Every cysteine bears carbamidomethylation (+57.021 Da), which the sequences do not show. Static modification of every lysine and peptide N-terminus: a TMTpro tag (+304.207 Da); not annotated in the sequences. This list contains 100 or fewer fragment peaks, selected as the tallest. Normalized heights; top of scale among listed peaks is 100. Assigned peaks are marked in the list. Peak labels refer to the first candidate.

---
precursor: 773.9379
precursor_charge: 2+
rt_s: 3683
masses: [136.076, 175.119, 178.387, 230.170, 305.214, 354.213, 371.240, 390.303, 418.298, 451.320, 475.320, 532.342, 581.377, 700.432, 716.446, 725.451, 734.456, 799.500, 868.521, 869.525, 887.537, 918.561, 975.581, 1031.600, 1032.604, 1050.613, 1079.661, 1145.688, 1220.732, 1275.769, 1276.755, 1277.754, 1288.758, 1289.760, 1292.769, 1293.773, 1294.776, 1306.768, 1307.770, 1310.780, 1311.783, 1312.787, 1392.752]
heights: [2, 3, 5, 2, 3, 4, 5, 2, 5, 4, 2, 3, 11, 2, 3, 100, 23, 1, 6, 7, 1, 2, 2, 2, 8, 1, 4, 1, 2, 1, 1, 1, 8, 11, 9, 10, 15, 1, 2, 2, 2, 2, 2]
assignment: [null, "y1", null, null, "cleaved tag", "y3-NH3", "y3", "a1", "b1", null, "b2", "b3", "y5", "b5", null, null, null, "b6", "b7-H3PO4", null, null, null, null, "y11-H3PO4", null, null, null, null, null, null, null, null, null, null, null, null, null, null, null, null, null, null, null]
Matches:
1. LGGPAVS(+79.97)PLPVR - firm, 99%
Modifications: phosphorylation on S7; Chemical formula: C61[13C]7H117N16[15N]2O20P; Precursor mass error: +0.5 ppm; Matched intensity: 18%; Cleavages seen: 8 of 11; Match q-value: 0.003; Organism: Mus musculus

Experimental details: The sample originates from Mus musculus. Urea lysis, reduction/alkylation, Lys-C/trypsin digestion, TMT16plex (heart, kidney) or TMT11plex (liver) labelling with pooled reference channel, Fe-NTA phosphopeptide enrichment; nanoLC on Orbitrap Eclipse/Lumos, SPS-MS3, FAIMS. Experimental condition: strain: Collaborative Cross strains (mixed in multiplex); material: kidney; treatment: fasted 6 hours; extract: Fe-NTA phosphopeptide enrichment; multiplexed samples: male and female mice of 58 Collaborative Cross strains plus pooled reference. The proteins underwent trypsin digestion. The peptide ions were fragmented by HCD.